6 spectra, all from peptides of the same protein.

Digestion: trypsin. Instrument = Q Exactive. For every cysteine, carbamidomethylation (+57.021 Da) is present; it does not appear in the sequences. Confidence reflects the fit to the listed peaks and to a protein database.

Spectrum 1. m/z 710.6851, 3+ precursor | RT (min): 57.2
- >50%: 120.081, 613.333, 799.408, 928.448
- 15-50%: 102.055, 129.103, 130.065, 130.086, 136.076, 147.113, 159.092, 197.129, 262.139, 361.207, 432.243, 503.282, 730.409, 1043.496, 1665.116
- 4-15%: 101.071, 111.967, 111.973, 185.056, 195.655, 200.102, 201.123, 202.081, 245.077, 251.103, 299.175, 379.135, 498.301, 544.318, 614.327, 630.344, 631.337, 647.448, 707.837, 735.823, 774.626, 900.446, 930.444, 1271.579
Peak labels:
mz,ion
147.113,y1 +K
262.139,y2 +D
361.207,y3 +V
432.243,y4 +A
503.282,y5 +A
631.337,y6 +Q
730.409,y7 +V
498.301,b4
613.333,b5 +D
799.408,b6 +W
928.448,b7 +E
1271.579,b10 +LDD
129.103,y1-H2O
130.086,y1-NH3
200.102,QA internal
245.077,DE internal
101.071,imm(Q)
102.055,imm(E)
159.092,imm(W)
Putative peptide: IRIDDWELDDEVQAAVDK
Reliability: 99%
Could also be: none in contention

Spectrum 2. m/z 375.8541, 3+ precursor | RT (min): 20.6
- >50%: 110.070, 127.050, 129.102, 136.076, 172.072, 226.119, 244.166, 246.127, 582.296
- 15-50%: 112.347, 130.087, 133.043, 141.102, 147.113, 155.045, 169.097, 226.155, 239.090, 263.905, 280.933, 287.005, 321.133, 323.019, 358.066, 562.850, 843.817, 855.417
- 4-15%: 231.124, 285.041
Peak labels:
mz,ion
147.113,y1 +K
244.166,y2 +P
582.296,y5 +NSH
855.417,y7 +CL
172.072,b2 +GN
129.102,y1-H2O
130.087,y1-NH3
226.155,y2-H2O
226.119,y4-NH3(2+)
155.045,b2-NH3
110.070,imm(H)
133.043,imm(C(cam))
Putative peptide: GNVCLNSHPK
Reliability: 99%
Could also be: none in contention

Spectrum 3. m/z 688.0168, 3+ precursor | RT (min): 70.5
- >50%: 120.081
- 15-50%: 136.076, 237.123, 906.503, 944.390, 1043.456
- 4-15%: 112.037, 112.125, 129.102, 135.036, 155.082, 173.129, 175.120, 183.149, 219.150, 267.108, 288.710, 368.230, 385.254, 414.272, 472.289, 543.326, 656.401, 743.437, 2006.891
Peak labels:
mz,ion
175.120,y1 +R
385.254,y3 +PL
472.289,y4 +S
543.326,y5 +A
656.401,y6 +L
743.437,y7 +S
906.503,y8 +Y
267.108,b2 +EH
944.390,b8
1043.456,b9 +V
368.230,y3-NH3
120.081,imm(F)
136.076,imm(Y)
Putative peptide: EHGMNFDLVIYSLASPLR
Reliability: 90%
Could also be: none in contention

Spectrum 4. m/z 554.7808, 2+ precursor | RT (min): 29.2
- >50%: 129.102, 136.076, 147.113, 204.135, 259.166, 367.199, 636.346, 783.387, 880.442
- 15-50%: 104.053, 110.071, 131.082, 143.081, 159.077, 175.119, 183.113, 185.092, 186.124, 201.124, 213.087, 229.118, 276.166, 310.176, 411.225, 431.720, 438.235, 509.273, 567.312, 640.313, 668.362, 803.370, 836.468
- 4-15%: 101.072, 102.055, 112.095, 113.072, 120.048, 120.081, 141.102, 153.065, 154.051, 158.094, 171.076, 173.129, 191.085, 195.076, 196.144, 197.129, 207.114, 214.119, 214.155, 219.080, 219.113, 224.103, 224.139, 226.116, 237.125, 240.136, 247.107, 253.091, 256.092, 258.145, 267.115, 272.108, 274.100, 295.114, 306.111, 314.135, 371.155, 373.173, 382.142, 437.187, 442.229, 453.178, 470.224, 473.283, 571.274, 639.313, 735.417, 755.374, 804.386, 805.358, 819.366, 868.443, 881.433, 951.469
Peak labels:
mz,ion
147.113,y1 +K
310.176,y2 +Y
411.225,y3 +T
567.312,y5 +GV
668.362,y6 +T
783.387,y7 +D
880.442,y8 +P
229.118,b2 +ID
129.102,y1-H2O
431.720,y8-H2O(2+)
201.124,a2
240.136,TGV-H2O internal
258.145,TGV internal
314.135,PDT internal
371.155,PDTG internal
373.173,DTGV internal
470.224,PDTGV internal
571.274,PDTGVT internal
136.076,imm(Y)
Putative peptide: IDPDTGVTYK
Reliability: 99%
Could also be: none in contention
Further peaks fit a co-eluting peptide: ASM[+15.9949]YMAAYGK, 2+, precursor 554.75. Ions: b2 159.077, y2 204.135, b3 306.111, y3 367.199, y4 438.235, y5 509.273, y6 640.313, y7 803.370

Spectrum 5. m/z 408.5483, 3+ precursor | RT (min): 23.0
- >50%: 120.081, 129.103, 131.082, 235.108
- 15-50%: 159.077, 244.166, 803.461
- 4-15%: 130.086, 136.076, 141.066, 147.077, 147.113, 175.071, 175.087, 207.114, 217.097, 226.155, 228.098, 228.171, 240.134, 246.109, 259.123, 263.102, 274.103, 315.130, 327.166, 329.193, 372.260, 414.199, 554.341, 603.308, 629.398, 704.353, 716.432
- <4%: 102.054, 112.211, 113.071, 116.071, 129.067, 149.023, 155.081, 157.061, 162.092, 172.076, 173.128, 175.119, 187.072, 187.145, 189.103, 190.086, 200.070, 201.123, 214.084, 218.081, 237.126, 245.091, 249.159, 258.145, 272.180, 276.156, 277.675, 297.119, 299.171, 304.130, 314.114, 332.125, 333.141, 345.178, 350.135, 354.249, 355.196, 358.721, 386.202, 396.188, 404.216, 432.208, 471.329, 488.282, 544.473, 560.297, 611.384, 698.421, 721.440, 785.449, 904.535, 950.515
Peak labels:
mz,ion
147.113,y1 +K
244.166,y2 +P
372.260,y3 +K
471.329,y4 +V
629.398,y6 +GT
716.432,y7 +S
358.721,y7(2+)
803.461,y8 +S
159.077,b2 +SA
274.103,b3 +D
129.103,y1-H2O
130.086,y1-NH3
226.155,y2-H2O
354.249,y3-H2O
611.384,y6-H2O
698.421,y7-H2O
785.449,y8-H2O
141.066,b2-H2O
131.082,a2
246.109,a3
147.077,SS-CO internal
157.061,SS-H2O internal
173.128,TV-CO internal
175.071,SS internal
187.072,AD internal
201.123,TV internal
207.114,FS-CO internal
217.097,FS-H2O internal
228.171,VK internal
235.108,FS internal
240.134,GTV-H2O internal
258.145,GTV internal
263.102,DF internal
332.125,DFS-H2O internal
333.141,SSGT internal
345.178,SGTV internal
350.135,DFS internal
120.081,imm(F)
Putative peptide: SADFSSGTVKPK
Reliability: 99%
Could also be: none in contention

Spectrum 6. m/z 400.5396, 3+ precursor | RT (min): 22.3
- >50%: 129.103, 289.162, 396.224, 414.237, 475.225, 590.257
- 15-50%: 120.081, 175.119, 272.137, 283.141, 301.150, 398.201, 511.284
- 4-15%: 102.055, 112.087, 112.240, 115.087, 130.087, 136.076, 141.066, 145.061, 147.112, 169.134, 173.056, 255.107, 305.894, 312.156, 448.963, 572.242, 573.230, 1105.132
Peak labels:
mz,ion
175.119,y1 +R
289.162,y2 +N
475.225,y4 +GE
590.257,y5 +D
173.056,b2 +DG
301.150,b3 +K
414.237,b4 +I
511.284,b5 +P
272.137,y2-NH3
572.242,y5-H2O
573.230,y5-NH3
283.141,b3-H2O
396.224,b4-H2O
145.061,a2
312.156,PVD internal
102.055,imm(E)
112.087,imm(R-NH3)
Putative peptide: DGKIPVDGENR
Reliability: 99%
Could also be: none in contention

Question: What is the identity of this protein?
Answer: Trans-2-enoyl-CoA reductase [NADH] (fabV, S5ZPF0, Treponema pedis).

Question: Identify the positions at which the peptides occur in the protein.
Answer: GNVCLNSHPK (9-18), SADFSSGTVKPK (35-46), EHGMNFDLVIYSLASPLR (131-148), IDPDTGVTYK (149-158), DGKIPVDGENR (324-334), IRIDDWELDDEVQAAVDK (335-352).

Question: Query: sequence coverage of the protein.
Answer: Coverage by residue: 79 of 398 (20%).